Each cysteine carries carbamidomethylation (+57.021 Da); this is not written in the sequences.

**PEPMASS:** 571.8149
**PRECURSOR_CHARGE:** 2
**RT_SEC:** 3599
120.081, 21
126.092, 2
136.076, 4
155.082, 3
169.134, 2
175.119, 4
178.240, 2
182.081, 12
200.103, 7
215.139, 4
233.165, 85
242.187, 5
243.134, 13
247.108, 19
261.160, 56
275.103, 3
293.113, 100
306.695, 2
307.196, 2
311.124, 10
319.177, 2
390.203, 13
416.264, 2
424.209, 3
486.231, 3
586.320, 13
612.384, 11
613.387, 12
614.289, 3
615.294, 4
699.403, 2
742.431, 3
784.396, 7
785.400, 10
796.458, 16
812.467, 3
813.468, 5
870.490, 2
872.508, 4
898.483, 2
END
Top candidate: GAAFPLPEGVGK
Match probability: 90%
Chemical formula: C53H83N13O15
Calculated monoisotopic mass: 1141.6132 Da
Cleavages seen: 4 of 11
Order not fixed by the main ion series: G1-A3, P7-K12
Marked peaks:
- F immonium, 120.081
- y8, 796.458
- y6, 586.320
- b3, 200.103
- y7, 699.403
Likely also present: DRVDQLGIAEPVIQR (3+, m/z 570.32): y1 175.119, y3 416.264, b4 486.231, y5 612.384, b5 614.289, b7 784.396, y7 812.467

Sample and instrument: The sample was obtained from Moorella thermoacetica ATCC 39073. Experimental condition: strain: ATCC 39073. The peptides result from digestion with trypsin. Fragmentation: HCD; instrument: Orbitrap Fusion Lumos.